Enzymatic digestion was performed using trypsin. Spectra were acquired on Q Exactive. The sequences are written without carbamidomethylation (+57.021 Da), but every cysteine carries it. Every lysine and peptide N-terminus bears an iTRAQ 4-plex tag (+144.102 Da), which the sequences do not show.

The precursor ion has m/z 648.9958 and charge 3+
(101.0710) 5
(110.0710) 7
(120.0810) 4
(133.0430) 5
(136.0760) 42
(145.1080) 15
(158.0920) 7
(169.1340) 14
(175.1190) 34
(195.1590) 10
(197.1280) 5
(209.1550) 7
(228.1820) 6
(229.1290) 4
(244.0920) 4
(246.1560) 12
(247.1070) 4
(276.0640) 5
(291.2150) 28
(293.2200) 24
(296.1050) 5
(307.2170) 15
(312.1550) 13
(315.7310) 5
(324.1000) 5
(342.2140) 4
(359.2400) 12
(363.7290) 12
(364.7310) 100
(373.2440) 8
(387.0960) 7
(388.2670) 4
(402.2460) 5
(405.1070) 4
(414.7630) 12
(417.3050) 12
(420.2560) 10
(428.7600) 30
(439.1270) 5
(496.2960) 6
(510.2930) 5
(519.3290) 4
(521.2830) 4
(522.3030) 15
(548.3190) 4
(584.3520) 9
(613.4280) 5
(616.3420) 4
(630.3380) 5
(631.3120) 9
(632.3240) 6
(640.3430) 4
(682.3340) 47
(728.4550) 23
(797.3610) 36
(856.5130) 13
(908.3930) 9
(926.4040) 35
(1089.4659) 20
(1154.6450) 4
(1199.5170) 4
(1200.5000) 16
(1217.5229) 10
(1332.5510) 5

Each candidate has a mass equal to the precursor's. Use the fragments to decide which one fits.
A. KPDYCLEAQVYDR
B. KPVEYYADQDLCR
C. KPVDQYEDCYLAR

C fits best. The counts of b and y ions that match are 3 for A, 6 for B and 20 for C.

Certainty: 99%
Ions assigned:
101.0710: immonium Q
133.0430: immonium C(cam)
136.0760: immonium Y
145.1080: cleaved tag
158.0920: y1-NH3
169.1340: internal PV-CO
175.1190: y1
197.1280: internal PV
209.1550: b1^2
229.1290: y2-NH3
244.0920: internal DQ
246.1560: y2
276.0640: internal DC
296.1050: internal CY-CO
307.2170: b3^2
312.1550: internal PVD
324.1000: internal CY
342.2140: y3-NH3
359.2400: y3
364.7310: b4^2
387.0960: internal EDC-H2O
405.1070: internal EDC
417.3050: b1
428.7600: b5^2
439.1270: internal DCY
510.2930: b6^2
522.3030: y4
613.4280: b3
632.3240: b8^2
682.3340: y5
728.4550: b4
797.3610: y6
856.5130: b5
908.3930: y7-H2O
926.4040: y7
1089.4659: y8
1199.5170: y9-H2O
1200.5000: y9-NH3
1217.5229: y9
1332.5510: y10